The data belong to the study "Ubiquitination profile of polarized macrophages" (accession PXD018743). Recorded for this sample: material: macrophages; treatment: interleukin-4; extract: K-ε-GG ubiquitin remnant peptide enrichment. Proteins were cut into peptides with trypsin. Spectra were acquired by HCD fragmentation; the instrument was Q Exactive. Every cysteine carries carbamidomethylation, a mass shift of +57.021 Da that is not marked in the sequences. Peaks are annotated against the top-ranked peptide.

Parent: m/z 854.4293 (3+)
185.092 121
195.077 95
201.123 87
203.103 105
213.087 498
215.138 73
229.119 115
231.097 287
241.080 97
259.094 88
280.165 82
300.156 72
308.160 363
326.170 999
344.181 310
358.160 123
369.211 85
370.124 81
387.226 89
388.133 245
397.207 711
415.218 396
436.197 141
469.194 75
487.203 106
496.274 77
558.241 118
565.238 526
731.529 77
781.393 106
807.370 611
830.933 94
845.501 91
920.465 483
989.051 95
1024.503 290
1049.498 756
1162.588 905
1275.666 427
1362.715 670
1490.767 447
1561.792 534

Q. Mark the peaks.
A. 436.197 = y3+ | 565.238 = y4+ | 807.370 = y5+ | 920.465 = y6+ | 1049.498 = y7+ | 1162.588 = y8+ | 1275.666 = y9+ | 1362.715 = y10+ | 1490.767 = y11+ | 1561.792 = y12+ | 781.393 = y12++ | 830.933 = y13++ | 1024.503 = y16++ | 231.097 = b2+ | 344.181 = b3+ | 415.218 = b4+ | 213.087 = b2-H2O+ | 326.170 = b3-H2O+ | 397.207 = b4-H2O+ | 496.274 = b5-H2O+ | 203.103 = a2+ | 201.123 = SL internal | 215.138 = TL internal | 229.119 = VE internal | 241.080 = EE-H2O internal | 259.094 = EE internal | 300.156 = AVE internal | 358.160 = VEE internal | 370.124 = EEE-H2O internal | 388.133 = EEE internal | 487.203 = VEEE internal

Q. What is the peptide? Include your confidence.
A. ETLAVEEEVAQSLLELK[+114.0429]ECTR (confidence 0.99)

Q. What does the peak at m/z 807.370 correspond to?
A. m/z 807.370 is labelled y5+, which refers to the last 5 residues (KECTR), charge 1+.

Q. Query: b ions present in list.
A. b2, b3 and b4.